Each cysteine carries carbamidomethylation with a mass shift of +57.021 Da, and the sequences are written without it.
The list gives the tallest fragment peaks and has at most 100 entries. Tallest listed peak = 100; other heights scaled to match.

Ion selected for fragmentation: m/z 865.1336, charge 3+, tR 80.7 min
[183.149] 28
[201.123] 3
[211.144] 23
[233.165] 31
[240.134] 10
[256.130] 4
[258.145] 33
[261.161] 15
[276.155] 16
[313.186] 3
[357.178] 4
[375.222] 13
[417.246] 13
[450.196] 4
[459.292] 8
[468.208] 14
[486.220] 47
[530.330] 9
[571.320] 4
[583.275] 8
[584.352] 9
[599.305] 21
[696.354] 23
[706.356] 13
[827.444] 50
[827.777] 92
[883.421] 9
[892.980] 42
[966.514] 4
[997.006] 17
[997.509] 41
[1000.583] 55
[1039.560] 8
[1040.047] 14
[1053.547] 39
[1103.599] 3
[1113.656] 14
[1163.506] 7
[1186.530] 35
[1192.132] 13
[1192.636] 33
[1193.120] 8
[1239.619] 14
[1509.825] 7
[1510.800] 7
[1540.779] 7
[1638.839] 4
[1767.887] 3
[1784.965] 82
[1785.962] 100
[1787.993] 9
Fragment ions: 276.16: y2, 375.22: y3, 1784.97: y16, 892.98: y16²⁺, 1192.13: y22²⁺, 827.44: y23³⁺, 211.14: b2, 696.35: b7, 1053.55: b10, 258.15: y2-H2O, 183.15: a2, 256.13: int(PGT), 357.18: int(PGTT), 486.22: int(PGTTE), 583.28: int(PPGTTE), 599.31: int(PGTTEI), 827.78: y23³⁺ M+1, 1192.64: y22²⁺ M+1, 1785.96: y16 M+1
Rank 1: IPPGTTEIPFSLNLREPGEGIVEK (45%); else IPPGTTEIPFSLNLREPGEGLVEK (45%)
The I/L forms fit the peaks equally well.
Measured neutral mass: 2592.379 Da

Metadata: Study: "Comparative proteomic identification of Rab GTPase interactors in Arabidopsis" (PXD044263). The sample was prepared from Arabidopsis thaliana. Recorded for this sample: strain: Col-0; material: roots; treatment: naphthyl acetic acid; dose: 5 µM; time: 3 days after treatment (17 days growth); medium: 0.3x Murashige and Skoog, 1% sucrose, liquid; extract: anti-GFP co-immunoprecipitation of crosslinked microsomes. Digestion was done with trypsin. Instrument of acquisition: Q Exactive.